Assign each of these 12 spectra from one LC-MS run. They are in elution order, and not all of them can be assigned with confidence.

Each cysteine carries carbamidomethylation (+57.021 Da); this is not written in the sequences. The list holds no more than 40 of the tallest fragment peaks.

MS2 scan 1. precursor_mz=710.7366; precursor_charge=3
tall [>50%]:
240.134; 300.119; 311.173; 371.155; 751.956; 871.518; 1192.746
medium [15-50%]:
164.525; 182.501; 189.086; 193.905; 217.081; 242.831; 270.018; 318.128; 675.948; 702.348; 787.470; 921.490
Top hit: SETAPAAPAAAPPAEKAPVKKK, probable, 90%
Annotation:
a2: 189.086
b2: 217.081
internal-APA: 240.134
b3-H2O: 300.119
internal-APAA: 311.173
b3: 318.128
b4-H2O: 371.155
y15^2+: 751.956
y16^2+: 787.470
y18^2+: 871.518
y11: 1192.746

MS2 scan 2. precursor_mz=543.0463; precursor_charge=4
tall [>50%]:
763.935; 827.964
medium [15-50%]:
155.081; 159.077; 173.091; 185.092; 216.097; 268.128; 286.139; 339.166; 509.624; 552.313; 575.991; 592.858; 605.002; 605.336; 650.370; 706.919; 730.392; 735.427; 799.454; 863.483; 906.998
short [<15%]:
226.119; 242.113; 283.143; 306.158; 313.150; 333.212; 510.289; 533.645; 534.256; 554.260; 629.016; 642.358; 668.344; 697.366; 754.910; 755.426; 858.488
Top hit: (ac)-AATASAGAGGIDGKPRTSPKSVK, confident, 99%
Annotation:
internal-AT-H2O: 155.081
internal-AS: 159.077
internal-AT: 173.091
b2: 185.092
internal-SAG: 216.097
b3-H2O: 268.128
b3: 286.139
y3: 333.212
b4-H2O: 339.166
y15^3+: 509.624
y17^3+: 552.313
b7-H2O: 554.260
y18^3+: 575.991
y11^2+: 592.858
y19^3+: 605.002
y19^3+ 13C: 605.336
y12^2+: 650.370
y13^2+: 706.919
y14^2+: 735.427
y15-NH3^2+: 755.426
y15^2+: 763.935
y16^2+: 799.454
y17^2+: 827.964
y18^2+: 863.483
y19^2+: 906.998

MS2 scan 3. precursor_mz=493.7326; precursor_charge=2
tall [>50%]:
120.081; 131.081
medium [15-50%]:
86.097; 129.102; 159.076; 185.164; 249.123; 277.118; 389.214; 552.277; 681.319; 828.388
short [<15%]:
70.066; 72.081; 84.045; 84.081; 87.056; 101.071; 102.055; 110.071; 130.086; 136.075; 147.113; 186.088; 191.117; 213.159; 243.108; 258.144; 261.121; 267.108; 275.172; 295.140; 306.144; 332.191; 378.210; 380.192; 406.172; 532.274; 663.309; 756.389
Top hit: SAFEYGGQK, confident, 99%
Annotation:
Imm-E-H2O: 84.045
Imm-K-NH3: 84.081
Imm-Q: 101.071
Imm-E: 102.055
Imm-F: 120.081
y1-H2O: 129.102
y1-NH3: 130.086
a2: 131.081
Imm-Y: 136.075
y1: 147.113
b2: 159.076
internal-GQ: 186.088
internal-GGQ: 243.108
internal-FE-CO: 249.123
y2-NH3: 258.144
y2: 275.172
internal-FE: 277.118
b3: 306.144
y3: 332.191
y4: 389.214
internal-YGGQ: 406.172
y5: 552.277
y6-H2O: 663.309
y6: 681.319
y7: 828.388

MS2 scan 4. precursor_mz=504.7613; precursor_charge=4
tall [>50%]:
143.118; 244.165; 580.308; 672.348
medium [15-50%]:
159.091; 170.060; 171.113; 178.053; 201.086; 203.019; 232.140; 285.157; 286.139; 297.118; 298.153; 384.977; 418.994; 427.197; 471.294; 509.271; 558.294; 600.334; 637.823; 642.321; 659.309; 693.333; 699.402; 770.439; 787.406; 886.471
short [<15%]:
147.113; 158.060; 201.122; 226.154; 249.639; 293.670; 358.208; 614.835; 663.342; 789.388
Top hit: WKEVAQDCTKAVELNPK, confident, 99%
Annotation:
y1: 147.113
Imm-W: 159.091
y2-H2O: 226.154
y2: 244.165
b2-NH3: 298.153
y3: 358.208
b3-NH3: 427.197
y4: 471.294
y10^2+: 580.308
y5: 600.334
y11^2+: 637.823
b11^2+: 659.309
y12-NH3^2+: 693.333
y6: 699.402
y7: 770.439

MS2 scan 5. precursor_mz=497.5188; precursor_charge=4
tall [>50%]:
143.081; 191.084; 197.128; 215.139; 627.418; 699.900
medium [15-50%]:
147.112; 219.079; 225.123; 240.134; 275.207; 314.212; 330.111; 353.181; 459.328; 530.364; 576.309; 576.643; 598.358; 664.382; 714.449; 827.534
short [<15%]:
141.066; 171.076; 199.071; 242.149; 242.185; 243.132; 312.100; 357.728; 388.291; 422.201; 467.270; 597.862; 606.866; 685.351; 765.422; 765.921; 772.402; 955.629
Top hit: ELQSMADQEKISPAALKK, confident, 99%
Annotation:
internal-AA: 143.081
y1: 147.112
internal-SM-CO: 191.084
a2: 215.139
internal-SM: 219.079
b2-H2O: 225.123
internal-PAA: 240.134
internal-LQ: 242.149
internal-KI: 242.185
b2: 243.132
y2: 275.207
y6^2+: 314.212
b3-H2O: 353.181
y7^2+: 357.728
y3: 388.291
y4: 459.328
y5: 530.364
y11-H2O^2+: 597.862
y11-NH3^2+: 598.358
y11^2+: 606.866
y6: 627.418
y12^2+: 664.382
y13^2+: 699.900
y7: 714.449
y14^2+: 765.422
y14^2+ 13C: 765.921
y8: 827.534
y9: 955.629

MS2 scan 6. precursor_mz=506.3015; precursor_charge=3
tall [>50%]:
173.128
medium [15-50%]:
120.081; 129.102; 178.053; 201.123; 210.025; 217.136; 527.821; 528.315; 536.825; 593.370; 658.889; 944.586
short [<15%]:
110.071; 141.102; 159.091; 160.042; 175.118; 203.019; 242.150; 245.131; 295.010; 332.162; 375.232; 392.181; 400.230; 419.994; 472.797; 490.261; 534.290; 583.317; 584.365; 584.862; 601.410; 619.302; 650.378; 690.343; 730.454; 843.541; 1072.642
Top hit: SLMIQTLEAVKRK, confident, 99%
Annotation:
y1-H2O: 129.102
a2: 173.128
b2: 201.123
internal-LM-CO: 217.136
internal-IQ: 242.150
internal-LM: 245.131
b3: 332.162
y8^2+: 472.797
y9-H2O^2+: 527.821
y9-NH3^2+: 528.315
y9^2+: 536.825
y10-H2O^2+: 584.365
y10-NH3^2+: 584.862
y10^2+: 593.370
y5: 601.410
y11-NH3^2+: 650.378
y11^2+: 658.889
y6: 730.454
y7: 843.541
y8: 944.586
y9: 1072.642

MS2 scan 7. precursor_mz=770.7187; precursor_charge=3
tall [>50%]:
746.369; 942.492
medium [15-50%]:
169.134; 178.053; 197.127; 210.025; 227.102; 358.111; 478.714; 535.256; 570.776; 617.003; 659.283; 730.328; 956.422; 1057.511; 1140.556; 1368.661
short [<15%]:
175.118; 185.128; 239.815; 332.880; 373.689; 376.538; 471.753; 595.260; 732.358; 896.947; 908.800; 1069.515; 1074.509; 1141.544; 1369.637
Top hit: AGRMGGEAPELALDPVPQDASTK, probable, 90%
Annotation:
internal-PV-CO: 169.134
internal-LA: 185.128
internal-PV: 197.127
internal-PE: 227.102
y7^2+: 373.689
y9^2+: 471.753
b10^2+: 478.714
b11^2+: 535.256
b12^2+: 570.776
b7: 659.283
b8: 730.328
y7: 746.369
y9: 942.492
b10: 956.422
y10: 1057.511
b11: 1069.515
b12: 1140.556
b14: 1368.661

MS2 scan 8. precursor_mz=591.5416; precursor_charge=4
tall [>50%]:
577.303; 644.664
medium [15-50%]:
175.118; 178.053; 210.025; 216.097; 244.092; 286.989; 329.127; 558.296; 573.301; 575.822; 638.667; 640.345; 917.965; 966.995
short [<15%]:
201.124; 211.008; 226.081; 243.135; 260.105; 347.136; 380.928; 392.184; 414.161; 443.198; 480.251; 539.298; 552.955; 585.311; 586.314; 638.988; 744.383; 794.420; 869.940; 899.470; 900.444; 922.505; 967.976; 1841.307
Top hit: NESTPPSEELELDKWKTTMK, probable, 90%
Annotation:
a2: 216.097
b2-H2O: 226.081
b2: 244.092
b4-H2O: 414.161
y4: 480.251
y9^2+: 575.822
y10^2+: 640.345
y16^3+: 644.664
y6: 794.420
y15^2+: 917.965
y7: 922.505

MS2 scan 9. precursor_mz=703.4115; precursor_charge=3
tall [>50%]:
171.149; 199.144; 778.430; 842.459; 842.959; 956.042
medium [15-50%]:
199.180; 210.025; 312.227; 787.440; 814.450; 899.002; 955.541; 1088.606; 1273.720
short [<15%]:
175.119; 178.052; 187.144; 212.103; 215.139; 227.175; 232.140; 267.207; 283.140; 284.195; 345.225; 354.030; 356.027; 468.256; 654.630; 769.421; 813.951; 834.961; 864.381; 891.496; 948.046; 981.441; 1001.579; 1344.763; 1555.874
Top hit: VVLLGAPNAGKSTLSNQLLGR, confident, 99%
Annotation:
a2: 171.149
y1: 175.119
internal-TL-CO: 187.144
b2: 199.144
internal-LL-CO: 199.180
internal-PN: 212.103
internal-TL: 215.139
internal-LL: 227.175
y2: 232.140
internal-APN: 283.140
internal-LLG: 284.195
b3: 312.227
y3: 345.225
internal-PNAGK: 468.256
y15^2+: 778.430
y7: 787.440
y16^2+: 813.951
y17^2+: 842.459
y17^2+ 13C: 842.959
y18^2+: 899.002
y19^2+: 955.541
y19^2+ 13C: 956.042
y9: 1001.579
y10: 1088.606
y12: 1273.720
y13: 1344.763

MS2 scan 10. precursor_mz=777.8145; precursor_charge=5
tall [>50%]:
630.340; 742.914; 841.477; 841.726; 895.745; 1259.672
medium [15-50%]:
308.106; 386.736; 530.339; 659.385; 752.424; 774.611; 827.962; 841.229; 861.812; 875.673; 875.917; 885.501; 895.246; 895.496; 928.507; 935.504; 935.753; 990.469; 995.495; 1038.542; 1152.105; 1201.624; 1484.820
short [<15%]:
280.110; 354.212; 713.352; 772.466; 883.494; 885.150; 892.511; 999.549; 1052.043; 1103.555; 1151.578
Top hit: FCSEPQKILEASQLKETLQAVPKPGAFDLEQVKR, probable, 90%
Annotation:
a2: 280.110
b2: 308.106
internal-PQK: 354.212
y6^2+: 386.736
y4: 530.339
y11^2+: 630.340
y5: 659.385
y13^2+: 742.914
y6: 772.466
y15^2+: 827.962
y24^3+: 885.150
b8: 990.469
b17^2+: 995.495
b28^3+: 1038.542
b18^2+: 1052.043
b9: 1103.555
b20^2+: 1151.578
y11: 1259.672
y13: 1484.820

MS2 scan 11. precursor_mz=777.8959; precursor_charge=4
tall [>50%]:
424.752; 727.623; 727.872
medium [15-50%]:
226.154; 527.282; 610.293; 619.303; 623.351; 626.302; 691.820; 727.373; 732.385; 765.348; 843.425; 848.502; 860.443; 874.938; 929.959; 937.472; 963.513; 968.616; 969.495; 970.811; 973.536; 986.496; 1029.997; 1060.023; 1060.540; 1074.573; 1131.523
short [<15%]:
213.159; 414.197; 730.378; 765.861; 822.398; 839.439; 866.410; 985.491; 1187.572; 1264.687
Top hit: MAPSAEERTTIHEMFLSTLDPKTISFR, probable, 90%
Annotation:
y7^2+: 424.752
y5: 623.351
y25^4+: 727.373
y25^4+ 13C: 727.623
y25^4+ 13C2: 727.872
y7: 848.502
y25^3+: 969.495
b11: 1187.572
y11: 1264.687

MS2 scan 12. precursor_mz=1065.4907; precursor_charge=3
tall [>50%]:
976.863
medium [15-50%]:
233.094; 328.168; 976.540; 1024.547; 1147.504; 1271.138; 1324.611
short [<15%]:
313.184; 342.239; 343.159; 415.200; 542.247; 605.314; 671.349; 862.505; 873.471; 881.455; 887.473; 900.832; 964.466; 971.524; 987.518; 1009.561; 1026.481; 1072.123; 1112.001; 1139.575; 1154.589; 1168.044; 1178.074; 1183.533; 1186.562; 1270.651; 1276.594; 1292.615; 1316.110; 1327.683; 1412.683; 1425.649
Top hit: MTLSNPSELDELM(ox)SEEAYEKYIKSIEE, possible, 60%
Annotation:
b2: 233.094
b3-H2O: 328.168
b4-H2O: 415.200
internal-PSELD: 542.247
y5: 605.314
y7: 881.455
y8: 1009.561
y19^2+: 1168.044
y22-CH4SO^2+: 1292.615
y22-NH3^2+: 1316.110
y22^2+: 1324.611

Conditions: Species in the dataset: Homo sapiens and Mus musculus. Proteolysis was carried out with trypsin. The measurements were made on Q Exactive.